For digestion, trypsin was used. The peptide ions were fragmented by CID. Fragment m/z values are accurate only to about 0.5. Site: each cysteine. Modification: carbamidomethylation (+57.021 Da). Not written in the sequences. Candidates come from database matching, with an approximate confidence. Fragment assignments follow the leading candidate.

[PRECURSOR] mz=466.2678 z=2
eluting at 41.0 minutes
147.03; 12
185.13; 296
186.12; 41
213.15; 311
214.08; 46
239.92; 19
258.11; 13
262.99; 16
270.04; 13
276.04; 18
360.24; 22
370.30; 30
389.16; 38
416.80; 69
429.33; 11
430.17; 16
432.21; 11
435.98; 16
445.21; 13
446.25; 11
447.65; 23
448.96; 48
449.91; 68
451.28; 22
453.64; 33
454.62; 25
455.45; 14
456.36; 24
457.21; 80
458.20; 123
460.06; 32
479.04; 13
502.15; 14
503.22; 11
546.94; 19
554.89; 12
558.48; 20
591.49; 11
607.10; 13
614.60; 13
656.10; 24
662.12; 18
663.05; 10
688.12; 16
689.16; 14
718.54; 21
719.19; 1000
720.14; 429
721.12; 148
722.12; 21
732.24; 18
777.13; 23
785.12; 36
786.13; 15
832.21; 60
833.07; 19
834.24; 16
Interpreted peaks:
* 185.13 = a2
* 213.15 = b2
* 360.24 = y6^2
* 389.16 = y3
* 416.80 = y7^2
* 457.21 = parent-H2O^2
* 458.20 = parent-NH3^2
* 656.10 = b6
* 719.19 = y6
* 720.14 = y6 iso1
* 785.12 = b7
* 786.13 = b7 iso1
* 832.21 = y7
* 833.07 = y7 iso1
Possible sequences:
1. VLGCLLEK 99%
Mods: only the fixed ones
Formula: C41H74N10O12S
Monoisotopic mass: 930.5208 Da
Precursor error: +0.2 ppm
Intensity explained: 72%